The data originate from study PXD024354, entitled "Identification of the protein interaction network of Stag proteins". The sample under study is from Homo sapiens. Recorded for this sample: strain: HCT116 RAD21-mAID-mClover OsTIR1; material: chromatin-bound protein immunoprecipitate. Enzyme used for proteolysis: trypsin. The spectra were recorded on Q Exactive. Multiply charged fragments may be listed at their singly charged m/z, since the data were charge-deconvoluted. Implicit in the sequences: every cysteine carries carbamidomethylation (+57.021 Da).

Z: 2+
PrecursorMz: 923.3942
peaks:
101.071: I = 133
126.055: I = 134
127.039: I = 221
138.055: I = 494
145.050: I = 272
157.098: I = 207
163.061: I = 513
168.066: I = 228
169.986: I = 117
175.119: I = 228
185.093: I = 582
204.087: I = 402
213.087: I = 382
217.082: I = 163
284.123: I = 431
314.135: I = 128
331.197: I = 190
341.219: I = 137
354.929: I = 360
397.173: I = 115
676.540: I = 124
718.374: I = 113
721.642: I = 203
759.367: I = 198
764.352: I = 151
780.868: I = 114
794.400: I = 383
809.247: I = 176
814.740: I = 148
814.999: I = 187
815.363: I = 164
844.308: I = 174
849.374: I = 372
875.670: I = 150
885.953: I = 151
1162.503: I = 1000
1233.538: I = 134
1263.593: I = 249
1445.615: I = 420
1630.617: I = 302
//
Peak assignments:
331.197	y3
849.374	y8
1162.503	y11
1233.538	y12
1445.615	y14
815.363	y16++
217.082	b2
314.135	b3
284.123	internal PDA
397.173	internal PSPD
Possible peptides:
- SEPSPDAPESPSSCSPSK (probable, 90%)
Mods: only the fixed ones | Intensity explained: 30% | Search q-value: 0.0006 | Source protein: NHS-like protein 1 (NHSL1, Q5SYE7)